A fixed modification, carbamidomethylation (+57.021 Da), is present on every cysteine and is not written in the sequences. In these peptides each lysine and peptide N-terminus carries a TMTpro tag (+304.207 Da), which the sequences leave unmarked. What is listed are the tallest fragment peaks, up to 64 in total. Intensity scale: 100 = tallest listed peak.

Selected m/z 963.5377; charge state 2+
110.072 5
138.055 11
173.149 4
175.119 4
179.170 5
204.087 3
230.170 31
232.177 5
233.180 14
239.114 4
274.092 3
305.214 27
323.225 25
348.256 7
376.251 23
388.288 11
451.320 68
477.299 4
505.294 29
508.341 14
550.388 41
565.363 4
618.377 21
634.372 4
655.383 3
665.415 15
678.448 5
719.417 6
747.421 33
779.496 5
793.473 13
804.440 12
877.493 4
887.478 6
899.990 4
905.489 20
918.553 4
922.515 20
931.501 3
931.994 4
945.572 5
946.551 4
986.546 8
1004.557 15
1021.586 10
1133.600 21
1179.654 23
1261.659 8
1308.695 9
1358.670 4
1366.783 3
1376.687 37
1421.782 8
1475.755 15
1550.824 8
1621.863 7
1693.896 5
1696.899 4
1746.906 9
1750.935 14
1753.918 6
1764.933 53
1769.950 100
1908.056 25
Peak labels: y1+ at 451.320; y2+ at 550.388; y3+ at 665.415; y4+ at 793.473; y5+ at 922.515; y6+ at 1021.586; y8+ at 1179.654; y9+ at 1308.695; y10+ at 1421.782; y11+ at 1550.824; b1+ at 376.251; b2+ at 505.294; b3+ at 618.377; b4+ at 747.421; b5+ at 804.440; b6+ at 905.489; b7+ at 1004.557; b8+ at 1133.600; b9+ at 1261.659; b10+ at 1376.687; b11+ at 1475.755; b6-H2O+ at 887.478; b7-H2O+ at 986.546; b10-H2O+ at 1358.670; a1+ at 348.256; a2+ at 477.299; a6+ at 877.493; intact tag at 305.214
Call: AELEGTVEQDVK (0.99)
Chemical formula: C71[13C]14H142N16[15N]4O29
Error: +0.3 ppm
Intensity explained: 55%
Bond coverage: 11 of 11
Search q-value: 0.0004
Protein's organism: Python bivittatus
Observed mass: 1925.061 Da

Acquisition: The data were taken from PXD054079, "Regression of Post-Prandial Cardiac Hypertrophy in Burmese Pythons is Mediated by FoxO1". The sample analysed here came from Python bivittatus. Recorded for this sample: material: heart ventricle tissue; mixed: pooled feeding timepoints (TMT multiplex). Proteins were proteolysed with trypsin. These spectra were measured on Q Exactive HF-X. Where isotope peaks gave a fragment's charge, it was converted to its singly charged m/z.